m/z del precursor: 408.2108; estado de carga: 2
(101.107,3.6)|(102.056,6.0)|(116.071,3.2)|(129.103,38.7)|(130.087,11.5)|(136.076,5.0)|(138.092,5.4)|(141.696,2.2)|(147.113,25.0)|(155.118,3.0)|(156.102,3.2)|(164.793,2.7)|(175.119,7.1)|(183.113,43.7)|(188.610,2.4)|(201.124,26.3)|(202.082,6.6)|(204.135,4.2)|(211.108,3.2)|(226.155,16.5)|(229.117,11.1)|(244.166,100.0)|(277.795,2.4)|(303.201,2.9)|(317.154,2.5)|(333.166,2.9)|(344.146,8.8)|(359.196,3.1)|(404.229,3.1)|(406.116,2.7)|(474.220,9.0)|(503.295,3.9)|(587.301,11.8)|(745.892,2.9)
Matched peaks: 147.113 (y1+ +K) | 244.166 (y2+ +P) | 359.196 (y3+ +D) | 474.220 (y4+ +D) | 587.301 (y5+ +L) | 229.117 (b2+ +EV) | 129.103 (y1-H2O+) | 130.087 (y1-NH3+) | 226.155 (y2-H2O+) | 211.108 (b2-H2O+) | 102.056 (a1+) | 201.124 (a2+) | 344.146 (int. LDD) | 101.107 (immonium K)
Ranking:
1. EVLDDPK	0.98
Elemental formula: C35H58N8O14; Calculated monoisotopic mass: 814.4072 Da; Precursor error: -0.2 ppm; Neutral mass: 814.407 Da; Residues whose order the peaks leave open: E1-V2

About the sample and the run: Digestion enzyme: trypsin. How were the spectra acquired? On Q Exactive HF, using HCD.